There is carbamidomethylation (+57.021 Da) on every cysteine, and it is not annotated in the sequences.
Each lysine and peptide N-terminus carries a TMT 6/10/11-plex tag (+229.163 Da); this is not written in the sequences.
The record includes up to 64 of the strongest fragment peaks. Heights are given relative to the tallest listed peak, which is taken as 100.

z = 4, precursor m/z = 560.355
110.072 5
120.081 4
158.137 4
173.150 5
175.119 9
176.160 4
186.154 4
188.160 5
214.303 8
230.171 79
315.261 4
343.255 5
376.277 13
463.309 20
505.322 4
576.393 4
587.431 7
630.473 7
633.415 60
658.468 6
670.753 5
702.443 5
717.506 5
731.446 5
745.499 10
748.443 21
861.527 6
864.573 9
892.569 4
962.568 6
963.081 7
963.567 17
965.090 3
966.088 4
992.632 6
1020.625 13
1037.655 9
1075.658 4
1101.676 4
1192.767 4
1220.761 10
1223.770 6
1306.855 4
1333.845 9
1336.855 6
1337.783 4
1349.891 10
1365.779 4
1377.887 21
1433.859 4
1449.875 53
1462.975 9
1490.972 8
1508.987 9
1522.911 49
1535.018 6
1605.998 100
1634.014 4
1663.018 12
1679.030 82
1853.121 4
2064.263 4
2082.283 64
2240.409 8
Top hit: KASFQKLN[Deamidated]GISK 99%
Calculated mass: 2237.3919 Da
Cleavages seen: 11 of 11
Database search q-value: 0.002
From protein: 28S rRNA (cytosine(4447)-C(5))-methyltransferase (NOP2, P46087)
Residues: 644-655
Taxon: Homo sapiens
Stretches of unproven order: none
Interpreted peaks:
120.08: F immonium
230.17: intact tag
376.28: y1
463.31: y2
576.39: y3
587.43: b1
630.47: a2
633.42: y4
658.47: b2
717.51: a3
745.50: b3
748.44: y5
861.53: y6
864.57: a4
892.57: b4
992.63: a5
1020.63: b5
1349.89: a6
1377.89: b6
1462.98: a7
1490.97: b7
1606.00: b8
1663.02: b9

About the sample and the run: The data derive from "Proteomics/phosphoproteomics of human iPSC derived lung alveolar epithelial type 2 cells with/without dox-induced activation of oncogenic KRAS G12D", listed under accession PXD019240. Sample origin: Homo sapiens. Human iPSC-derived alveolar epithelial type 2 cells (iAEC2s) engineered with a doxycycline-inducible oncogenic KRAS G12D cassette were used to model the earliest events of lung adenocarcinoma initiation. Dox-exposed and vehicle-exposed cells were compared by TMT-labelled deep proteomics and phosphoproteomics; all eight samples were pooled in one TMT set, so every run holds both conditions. Protease for the digest: trypsin. Acquisition instrument: Q Exactive HF-X. Note that fragments of known charge are reported as if singly charged.